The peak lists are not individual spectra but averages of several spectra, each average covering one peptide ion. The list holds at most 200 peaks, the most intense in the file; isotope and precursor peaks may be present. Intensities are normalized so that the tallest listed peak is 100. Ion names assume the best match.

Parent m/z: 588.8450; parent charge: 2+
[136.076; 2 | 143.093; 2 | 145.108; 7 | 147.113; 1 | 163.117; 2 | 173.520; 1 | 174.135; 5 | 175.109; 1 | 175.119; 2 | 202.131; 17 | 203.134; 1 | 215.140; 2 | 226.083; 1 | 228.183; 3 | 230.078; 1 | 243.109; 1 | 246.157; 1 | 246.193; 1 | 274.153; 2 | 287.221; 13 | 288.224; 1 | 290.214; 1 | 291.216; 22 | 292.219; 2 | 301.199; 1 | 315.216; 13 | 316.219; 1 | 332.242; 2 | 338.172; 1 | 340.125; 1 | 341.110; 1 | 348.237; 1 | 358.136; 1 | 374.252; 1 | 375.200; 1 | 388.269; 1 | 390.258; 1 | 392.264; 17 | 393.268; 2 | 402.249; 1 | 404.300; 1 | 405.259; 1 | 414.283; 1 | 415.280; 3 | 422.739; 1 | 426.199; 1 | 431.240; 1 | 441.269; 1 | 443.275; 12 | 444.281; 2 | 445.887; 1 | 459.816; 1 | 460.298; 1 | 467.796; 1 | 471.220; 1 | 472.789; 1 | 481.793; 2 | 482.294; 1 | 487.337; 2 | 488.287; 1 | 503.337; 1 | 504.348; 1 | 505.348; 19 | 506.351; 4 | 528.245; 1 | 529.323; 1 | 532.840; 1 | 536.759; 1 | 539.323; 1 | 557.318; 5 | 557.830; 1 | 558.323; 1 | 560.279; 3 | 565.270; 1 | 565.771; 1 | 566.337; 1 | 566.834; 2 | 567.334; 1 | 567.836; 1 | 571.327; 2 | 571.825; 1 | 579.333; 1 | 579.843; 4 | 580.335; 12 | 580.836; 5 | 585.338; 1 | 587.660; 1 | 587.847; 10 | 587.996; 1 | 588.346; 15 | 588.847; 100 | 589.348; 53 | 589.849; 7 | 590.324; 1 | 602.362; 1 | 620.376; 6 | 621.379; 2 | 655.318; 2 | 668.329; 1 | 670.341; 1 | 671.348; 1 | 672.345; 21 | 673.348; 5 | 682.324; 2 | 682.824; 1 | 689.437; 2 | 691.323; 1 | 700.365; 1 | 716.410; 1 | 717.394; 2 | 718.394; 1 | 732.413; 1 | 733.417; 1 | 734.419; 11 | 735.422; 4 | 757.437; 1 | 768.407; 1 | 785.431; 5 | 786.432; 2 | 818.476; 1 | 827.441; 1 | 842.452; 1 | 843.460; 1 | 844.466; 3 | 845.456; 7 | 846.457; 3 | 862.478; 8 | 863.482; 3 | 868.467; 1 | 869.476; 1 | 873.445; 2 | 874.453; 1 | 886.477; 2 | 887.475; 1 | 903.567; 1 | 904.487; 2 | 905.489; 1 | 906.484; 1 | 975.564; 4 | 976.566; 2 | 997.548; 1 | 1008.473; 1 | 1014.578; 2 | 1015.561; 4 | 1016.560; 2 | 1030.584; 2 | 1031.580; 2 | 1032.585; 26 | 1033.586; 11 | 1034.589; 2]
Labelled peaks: 291.22 (y1 +K[+144.1021]), 392.26 (y2 +T), 505.35 (y3 +L), 620.38 (y4 +D), 734.42 (y5 +N), 862.48 (y6 +Q), 975.56 (y7 +I), 488.29 (y7++), 202.13 (b1 +[+144.1021]-G), 315.22 (b2 +I), 443.28 (b3 +Q), 557.32 (b4 +N), 672.35 (b5 +D), 785.43 (b6 +L), 886.48 (b7 +T), 374.25 (y2-H2O), 487.34 (y3-H2O), 602.36 (y4-H2O), 716.41 (y5-H2O), 717.39 (y5-NH3), 844.47 (y6-H2O), 845.46 (y6-NH3), 422.74 (y6-H2O++), 655.32 (b5-NH3), 768.41 (b6-NH3), 868.47 (b7-H2O), 174.14 (a1), 287.22 (a2), 415.28 (a3), 529.32 (a4), 757.44 (a6), 579.84 (precursor-H2O++), 580.34 (precursor-NH3++), 588.85 (precursor++), 215.14 (internal LT), 230.08 (internal ND), 243.11 (internal QN), 358.14 (internal QND), 471.22 (internal IQND), 145.11 (tag ion), 203.13 (b1 isotope), 288.22 (a2 isotope), 292.22 (y1 isotope), 316.22 (b2 isotope), 393.27 (y2 isotope), 444.28 (b3 isotope), 506.35 (y3 isotope), 558.32 (b4 isotope), 580.84 (precursor-NH3++ isotope), 589.35 (precursor++ isotope), 589.85 (precursor++ 2nd isotope), 621.38 (y4 isotope), 673.35 (b5 isotope), 718.39 (y5-NH3 isotope), 735.42 (y5 isotope), 786.43 (b6 isotope), 846.46 (y6-NH3 isotope), 863.48 (y6 isotope), 869.48 (b7-H2O isotope), 887.48 (b7 isotope), 976.57 (y7 isotope)
Candidates:
1. [+144.1021]-GIQNDLTK[+144.1021] | almost certain
Modified residues: an iTRAQ 4-plex tag on the N-terminus and an iTRAQ 4-plex tag on K8
Molecular formula: C45[13C]6H89N13[15N]2O16
Calculated mass: 1175.6754 Da

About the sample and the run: Taxon: Plasmodium falciparum. MS/MS fragmentation: HCD.